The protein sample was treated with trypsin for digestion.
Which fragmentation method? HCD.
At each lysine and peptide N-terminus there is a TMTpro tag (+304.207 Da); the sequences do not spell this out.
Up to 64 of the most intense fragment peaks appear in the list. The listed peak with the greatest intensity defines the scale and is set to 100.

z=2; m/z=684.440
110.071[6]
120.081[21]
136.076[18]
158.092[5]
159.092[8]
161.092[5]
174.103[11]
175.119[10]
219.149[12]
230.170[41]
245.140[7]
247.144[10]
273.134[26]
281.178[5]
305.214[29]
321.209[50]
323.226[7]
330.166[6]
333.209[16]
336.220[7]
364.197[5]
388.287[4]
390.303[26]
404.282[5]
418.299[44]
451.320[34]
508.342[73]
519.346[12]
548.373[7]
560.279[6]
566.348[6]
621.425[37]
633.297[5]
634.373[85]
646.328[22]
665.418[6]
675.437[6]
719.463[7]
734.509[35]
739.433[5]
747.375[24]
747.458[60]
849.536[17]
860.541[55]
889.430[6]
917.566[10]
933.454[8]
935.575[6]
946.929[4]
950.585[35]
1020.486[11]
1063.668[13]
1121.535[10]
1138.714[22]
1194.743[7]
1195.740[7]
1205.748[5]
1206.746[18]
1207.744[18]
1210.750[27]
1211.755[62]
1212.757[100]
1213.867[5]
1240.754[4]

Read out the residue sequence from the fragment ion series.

Precursor: m/z 684.440; charge: 2+; neutral mass: 1366.865 Da.

y ions read from the C-terminal end; the starting point is water plus a proton (19.018):
y1 451.320: +432.302 = K(+304.21)
y2 508.342: +57.022 = G
y3 621.425: +113.083 = L/I
y4 734.509: +113.084 = L/I
y5 849.536: +115.027 = D
y6 950.585: +101.049 = T
Delta mass, final y ion to intact peptide (MH+): 417.29 = L/I with the terminal +304.21

b ladder, starting at 1.007 for a proton, read from the N-terminus:
b1 418.299: +417.292 = L/I with the terminal +304.21
b2 519.346: +101.047 = T
b3 634.373: +115.027 = D
b4 747.458: +113.085 = L/I
b5 860.541: +113.083 = L/I
b6 917.566: +57.025 = G
Final b -> MH+ less water: 432.30 = K(+304.21)

Match = ITDIIGK, mass (calc.) = 1366.868 Da. Note that the steps do not separate L from I.

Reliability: 98%
Peak labels: 634.373 -> b3, 508.342 -> y2, 747.458 -> b4, 860.541 -> b5, 418.299 -> b1, 621.425 -> y3, 950.585 -> y6, 734.509 -> y4, 451.320 -> y1, 305.214 -> cleaved tag, 390.303 -> a1, 849.536 -> y5, 519.346 -> b2, 917.566 -> b6, 719.463 -> a4, 675.437 -> prec-H2O++, 330.166 -> TDI internal